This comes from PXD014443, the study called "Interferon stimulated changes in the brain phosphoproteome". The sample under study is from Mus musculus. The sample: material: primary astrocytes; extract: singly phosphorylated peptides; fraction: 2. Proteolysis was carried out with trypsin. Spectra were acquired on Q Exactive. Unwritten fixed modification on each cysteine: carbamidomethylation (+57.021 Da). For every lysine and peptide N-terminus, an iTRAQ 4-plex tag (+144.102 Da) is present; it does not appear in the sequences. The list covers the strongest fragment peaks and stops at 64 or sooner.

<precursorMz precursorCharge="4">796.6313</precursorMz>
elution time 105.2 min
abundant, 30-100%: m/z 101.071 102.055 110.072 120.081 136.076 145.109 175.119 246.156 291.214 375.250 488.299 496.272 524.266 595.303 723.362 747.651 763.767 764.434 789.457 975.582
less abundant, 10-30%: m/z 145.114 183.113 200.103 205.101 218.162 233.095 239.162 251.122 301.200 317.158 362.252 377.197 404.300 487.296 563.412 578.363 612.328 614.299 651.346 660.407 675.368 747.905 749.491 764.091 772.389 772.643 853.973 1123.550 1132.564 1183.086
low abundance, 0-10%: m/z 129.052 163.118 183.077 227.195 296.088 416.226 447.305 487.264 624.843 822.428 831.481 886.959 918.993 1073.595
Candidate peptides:
#1 TMFAQVES[Phospho]DDEESKNEPEWKK | confident
Elemental formula: C124[13C]12H212N31[15N]4O48PS | Monoisotopic mass: 3182.4966 Da | Mass error: -0.2 ppm | Explained intensity: 55% | Bond coverage: 12 of 20 | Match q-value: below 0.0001 | Source protein: WD repeat-containing protein 70 (Wdr70, Q3TWF6) | Observed mass: 3182.496 Da
Peak labels:
ion	m/z
imm(Q)	101.071
imm(E)	102.055
imm(F)	120.081
cleaved tag	145.109
AQ internal	200.103
a1	218.162
b1	246.156
y1	291.214
y3^2	375.250
b2	377.197
y5^2	488.299
a3	496.272
b3	524.266
y2	563.412
b4	595.303
b5	723.362
y3	749.491
y9^2	789.457
b6	822.428
y10^2	853.973
y5	975.582
y15-98^2	1132.564